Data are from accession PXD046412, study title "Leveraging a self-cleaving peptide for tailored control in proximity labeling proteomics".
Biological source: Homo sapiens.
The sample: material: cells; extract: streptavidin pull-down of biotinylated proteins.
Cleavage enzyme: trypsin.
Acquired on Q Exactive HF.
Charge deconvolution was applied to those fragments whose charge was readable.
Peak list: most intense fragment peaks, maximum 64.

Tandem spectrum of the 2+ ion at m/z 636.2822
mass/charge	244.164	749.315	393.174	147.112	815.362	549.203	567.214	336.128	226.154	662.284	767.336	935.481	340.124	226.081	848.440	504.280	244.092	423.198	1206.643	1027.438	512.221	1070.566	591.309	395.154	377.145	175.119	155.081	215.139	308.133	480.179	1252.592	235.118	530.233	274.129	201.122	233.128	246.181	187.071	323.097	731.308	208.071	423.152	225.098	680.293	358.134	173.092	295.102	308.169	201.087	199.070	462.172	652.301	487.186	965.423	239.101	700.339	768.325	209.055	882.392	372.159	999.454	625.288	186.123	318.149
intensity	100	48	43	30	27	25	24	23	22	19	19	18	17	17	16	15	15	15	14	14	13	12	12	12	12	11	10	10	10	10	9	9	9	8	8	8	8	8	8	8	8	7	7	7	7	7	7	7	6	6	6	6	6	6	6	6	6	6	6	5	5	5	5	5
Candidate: ENNVDAVHPGYG
Confidence in the match: very likely
Modifications: none
Chemical formula: C54H78N16O20
Monoisotopic mass: 1270.5578 Da
Matched intensity: 17%
Cleavages seen: 7 of 11
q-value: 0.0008
Source protein: Pyruvate carboxylase, mitochondrial (PC, P11498)
Neutral mass: 1270.550 Da
Cleavage: one end was not made by the enzyme
Peak labels:
393.174 → y(4)+
815.362 → y(8)+
340.124 → b(3)-H2O+
226.081 → b(2)-H2O+
244.092 → b(2)+
530.233 → y(5)+
358.134 → b(3)+
239.101 → y(2)+
700.339 → y(7)+